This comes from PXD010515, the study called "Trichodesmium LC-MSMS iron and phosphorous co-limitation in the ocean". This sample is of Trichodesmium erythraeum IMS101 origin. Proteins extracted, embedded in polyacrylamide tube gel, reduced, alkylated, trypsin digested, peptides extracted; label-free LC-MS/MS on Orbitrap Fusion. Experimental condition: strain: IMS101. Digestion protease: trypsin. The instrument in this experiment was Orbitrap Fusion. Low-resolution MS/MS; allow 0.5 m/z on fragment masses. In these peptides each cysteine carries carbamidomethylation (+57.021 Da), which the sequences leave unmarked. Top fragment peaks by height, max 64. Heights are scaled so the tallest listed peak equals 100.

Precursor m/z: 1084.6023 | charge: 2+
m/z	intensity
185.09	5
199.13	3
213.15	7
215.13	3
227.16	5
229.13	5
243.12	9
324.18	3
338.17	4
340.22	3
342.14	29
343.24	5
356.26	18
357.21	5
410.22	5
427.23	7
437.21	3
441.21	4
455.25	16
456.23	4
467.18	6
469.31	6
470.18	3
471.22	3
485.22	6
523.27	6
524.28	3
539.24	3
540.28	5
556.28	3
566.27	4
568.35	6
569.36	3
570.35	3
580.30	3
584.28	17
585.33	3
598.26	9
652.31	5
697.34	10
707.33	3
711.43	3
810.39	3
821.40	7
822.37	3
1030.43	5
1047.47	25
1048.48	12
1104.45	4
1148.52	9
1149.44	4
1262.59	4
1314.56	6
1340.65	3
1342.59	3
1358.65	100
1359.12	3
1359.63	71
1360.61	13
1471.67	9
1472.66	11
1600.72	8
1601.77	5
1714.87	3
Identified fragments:
707.33,y5
821.40,y6 +N
1047.47,y8 +PE
1148.52,y9 +T
1358.65,y11 +PI
1471.67,y12 +L
1600.72,y13 +E
213.15,b2 +IV
342.14,b3 +E
455.25,b4 +L
568.35,b5 +L
697.34,b6 +E
810.39,b7 +L
1030.43,y8-NH3
1340.65,y11-H2O
324.18,b3-H2O
437.21,b4-H2O
185.09,a2
427.23,a4
540.28,a5
456.23,b4 iso1
822.37,y6 iso1
1048.48,y8 iso1
1149.44,y9 iso1
1601.77,y13 iso1
ID: IVELLELPITPENYLQQR, 0.99
Calculated monoisotopic mass: 2167.1889 Da
Precursor mass error: +0.5 ppm
Intensity explained: 51%
Bonds covered: 10 of 17
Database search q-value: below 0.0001
Order not shown by the fragments: I1-V2, P8-I9, P11-E12, Y14-R18